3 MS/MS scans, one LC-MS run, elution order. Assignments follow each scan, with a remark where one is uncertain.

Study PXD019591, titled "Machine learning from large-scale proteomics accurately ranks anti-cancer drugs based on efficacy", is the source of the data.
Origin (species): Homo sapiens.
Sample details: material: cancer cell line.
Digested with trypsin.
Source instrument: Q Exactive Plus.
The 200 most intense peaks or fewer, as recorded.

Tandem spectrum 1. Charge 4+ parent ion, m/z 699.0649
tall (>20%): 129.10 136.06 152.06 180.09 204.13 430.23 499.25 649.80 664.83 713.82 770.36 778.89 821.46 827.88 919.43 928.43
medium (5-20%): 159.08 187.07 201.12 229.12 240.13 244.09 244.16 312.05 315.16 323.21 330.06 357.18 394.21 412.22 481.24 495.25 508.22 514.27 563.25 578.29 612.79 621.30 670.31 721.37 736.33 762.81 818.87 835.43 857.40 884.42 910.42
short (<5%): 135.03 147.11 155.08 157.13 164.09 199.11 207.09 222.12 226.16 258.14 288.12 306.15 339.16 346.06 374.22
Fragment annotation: y1 = 147.11, y2 = 204.13, y4 = 430.23, y8 = 919.43, y13++ = 762.81, b2 = 258.14, b3 = 315.16, b4 = 412.22, b9 = 857.40, b10 = 928.43, y1-H2O = 129.10, y5-H3PO4 = 499.25, y8-H3PO4 = 821.46, y10-H3PO4++ = 563.25, y11-H3PO4++ = 612.79, y13-H3PO4++ = 713.82, y14-H3PO4++ = 770.36, y15-H3PO4++ = 827.88, y16-H3PO4++ = 884.42, b2-H2O = 240.13, b4-H2O = 394.21, b5-H2O = 495.25, b10-H2O = 910.42, internal-GP = 155.08, internal-TG = 159.08, internal-GE = 187.07, internal-PT = 199.11, internal-LS = 201.12, internal-PK = 226.16, internal-LD = 229.12, internal-GEG = 244.09, internal-TGE = 288.12, internal-PPK = 323.21, internal-GPTT = 357.18
Proposed sequence: EKGPTTGEGALDLSDVHS[Phospho]PPKS[Phospho]PEGK
Estimated confidence: 0.99
Not ruled out: -
Monoisotopic mass: 2792.2307 Da; Explained intensity: 59%; Residues the ladder does not order: E1-K2, T5-G9, L11-L13, S14-S18, P19-S22, P23-E24

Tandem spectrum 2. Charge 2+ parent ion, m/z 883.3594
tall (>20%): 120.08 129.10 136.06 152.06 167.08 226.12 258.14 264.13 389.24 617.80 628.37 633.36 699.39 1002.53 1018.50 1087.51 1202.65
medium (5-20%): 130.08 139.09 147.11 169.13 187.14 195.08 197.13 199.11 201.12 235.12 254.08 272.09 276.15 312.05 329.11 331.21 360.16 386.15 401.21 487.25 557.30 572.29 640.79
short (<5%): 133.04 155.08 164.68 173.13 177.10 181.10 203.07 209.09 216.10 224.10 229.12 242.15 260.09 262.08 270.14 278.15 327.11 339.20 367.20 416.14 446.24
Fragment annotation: y1 = 147.11, y2 = 276.15, y3 = 389.24, y5 = 633.36, y8 = 1018.50, b2 = 203.07, y1-H2O = 129.10, y1-NH3 = 130.08, y2-H2O = 258.14, y9-H3PO4 = 1087.51, y10-H3PO4++ = 617.80, b3-H2O = 272.09, b4-H2O = 329.11, b5-H2O = 416.14, internal-PC[Carbamidomethyl]Q = 386.15, internal-PFLE = 487.25, imm(F) = 120.08, imm(C(cam)) = 133.04
Proposed sequence: DSSGSFS[Phospho]PC[Carbamidomethyl]QPFLEK
Estimated confidence: 0.98
Not ruled out: -
Monoisotopic mass: 1764.7066 Da; Explained intensity: 43%; Residues the ladder does not order: D1-S2, S3-S7, P8-Q10, P11-F12

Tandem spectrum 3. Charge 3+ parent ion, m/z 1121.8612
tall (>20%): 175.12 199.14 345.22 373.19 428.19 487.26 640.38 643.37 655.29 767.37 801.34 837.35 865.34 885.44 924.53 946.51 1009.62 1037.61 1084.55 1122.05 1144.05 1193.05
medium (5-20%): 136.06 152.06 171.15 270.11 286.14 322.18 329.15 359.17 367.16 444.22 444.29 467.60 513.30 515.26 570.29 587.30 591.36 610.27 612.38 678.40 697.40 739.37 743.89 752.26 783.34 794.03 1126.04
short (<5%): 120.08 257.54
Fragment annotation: y1 = 175.12, y5 = 487.26, b6 = 640.38, b7 = 697.40, b9 = 924.53, b10 = 1037.61, b22++ = 1084.55, y4-NH3 = 373.19, b2-NH3++ = 120.08, a6 = 612.38, a10 = 1009.62, internal-PGD = 270.11, internal-LGD = 286.14, internal-GDGV = 329.15, internal-PPGD = 367.16
Proposed sequence: RVVLGDGVQLPPGDYSTTPGGTLFS[Phospho]TT[Phospho]PGGTR
Estimated confidence: 0.50
Not ruled out: RVVLGDGVQLPPGDYSTTPGGTLFST[Phospho]T[Phospho]PGGTR 0.15; RVVLGDGVQLPPGDYSTTPGGTLFS[Phospho]T[Phospho]TPGGTR 0.10; anything else 0.25
Localization is not certain.